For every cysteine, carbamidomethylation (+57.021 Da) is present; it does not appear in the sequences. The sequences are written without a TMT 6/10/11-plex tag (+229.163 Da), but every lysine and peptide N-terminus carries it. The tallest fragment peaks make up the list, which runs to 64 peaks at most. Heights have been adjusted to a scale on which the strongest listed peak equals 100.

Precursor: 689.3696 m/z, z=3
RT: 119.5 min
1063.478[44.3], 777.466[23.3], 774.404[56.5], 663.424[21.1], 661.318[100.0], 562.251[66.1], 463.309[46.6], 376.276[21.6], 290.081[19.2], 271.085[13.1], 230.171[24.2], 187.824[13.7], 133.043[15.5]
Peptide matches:
* DGCVLCELINSLSK, 99%
Formula: C82[13C]8H154N20[15N]2O28S2
Calculated monoisotopic mass: 2065.0953 Da
Mass error: -4.0 ppm
Bond coverage: 8 of 13
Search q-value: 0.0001
Neutral mass: 2065.087 Da
Residues the ladder does not order: D1-C3, C6-E7, S11-L12
Identified fragments: 376.276 -> y(1); 463.309 -> y(2); 663.424 -> y(4); 777.466 -> y(5); 562.251 -> b(3); 661.318 -> b(4); 774.404 -> b(5); 1063.478 -> b(7); 290.081 -> internal-CE; 133.043 -> immonium C(cam); 230.171 -> cleaved tag

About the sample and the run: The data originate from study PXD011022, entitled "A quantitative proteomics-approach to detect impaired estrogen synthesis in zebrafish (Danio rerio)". The sample was obtained from Danio rerio. Conditions of this sample: material: liver; time: 21 days exposure. The proteins underwent trypsin digestion. Measured on Q Exactive.